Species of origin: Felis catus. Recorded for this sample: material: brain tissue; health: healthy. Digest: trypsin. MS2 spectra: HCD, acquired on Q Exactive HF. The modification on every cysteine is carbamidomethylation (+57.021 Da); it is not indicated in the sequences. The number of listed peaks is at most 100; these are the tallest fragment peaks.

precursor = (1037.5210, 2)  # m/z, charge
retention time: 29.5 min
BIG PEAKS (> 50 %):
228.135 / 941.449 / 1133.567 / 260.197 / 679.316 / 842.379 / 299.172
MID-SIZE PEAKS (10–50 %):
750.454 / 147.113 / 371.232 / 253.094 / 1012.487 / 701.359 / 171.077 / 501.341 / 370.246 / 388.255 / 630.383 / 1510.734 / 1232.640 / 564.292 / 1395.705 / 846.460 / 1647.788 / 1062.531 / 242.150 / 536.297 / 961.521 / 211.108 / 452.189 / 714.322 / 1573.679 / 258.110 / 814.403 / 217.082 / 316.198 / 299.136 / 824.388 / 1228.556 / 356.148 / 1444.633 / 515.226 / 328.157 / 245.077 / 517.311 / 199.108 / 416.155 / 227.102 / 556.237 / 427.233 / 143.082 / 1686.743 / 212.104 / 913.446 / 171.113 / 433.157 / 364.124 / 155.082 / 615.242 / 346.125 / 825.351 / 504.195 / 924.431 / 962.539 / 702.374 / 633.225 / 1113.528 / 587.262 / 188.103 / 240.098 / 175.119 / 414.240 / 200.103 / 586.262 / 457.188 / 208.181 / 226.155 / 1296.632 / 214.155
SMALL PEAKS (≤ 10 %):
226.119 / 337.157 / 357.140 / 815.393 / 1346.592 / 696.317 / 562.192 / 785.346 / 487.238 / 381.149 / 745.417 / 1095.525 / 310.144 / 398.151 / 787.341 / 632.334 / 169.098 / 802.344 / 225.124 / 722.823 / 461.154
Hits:
1. VQAQHDYVATDTDELQLK [99%]
Modifications: none | Molecular formula: C89H140N24O33 | Theoretical neutral mass: 2073.0015 Da | Mass error: +12.5 ppm | Share of listed intensity explained: 64% | Bond coverage: 16 of 17 | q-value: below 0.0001 | Species: Felis catus | Residues whose order the peaks leave open: V1-Q2
Peaks accounted for: 147.113 (y1) | 260.197 (y2) | 388.255 (y3) | 501.341 (y4) | 630.383 (y5) | 745.417 (y6) | 846.460 (y7) | 1062.531 (y9) | 1133.567 (y10) | 1232.640 (y11) | 1395.705 (y12) | 1510.734 (y13) | 1647.788 (y14) | 824.388 (y14++) | 228.135 (b2) | 299.172 (b3) | 427.233 (b4) | 564.292 (b5) | 679.316 (b6) | 842.379 (b7) | 941.449 (b8) | 1012.487 (b9) | 1113.528 (b10) | 1228.556 (b11) | 1444.633 (b13) | 722.823 (b13++) | 1573.679 (b14) | 787.341 (b14++) | 370.246 (y3-H2O) | 371.232 (y3-NH3) | 815.393 (y14-H2O++) | 211.108 (b2-NH3) | 825.351 (b7-NH3) | 924.431 (b8-NH3) | 1095.525 (b10-H2O) | 536.297 (a5) | 171.113 (internal-VA) | 200.103 (internal-QA) | 214.155 (internal-LQ-CO) | 217.082 (internal-TD) | 242.150 (internal-LQ) | 245.077 (internal-DE) | 253.094 (internal-HD) | 346.125 (internal-TDE) | 381.149 (internal-QHD) | 416.155 (internal-HDY) | 433.157 (internal-TDTD) | 452.189 (internal-AQHD) | 461.154 (internal-DTDE) | 515.226 (internal-HDYV)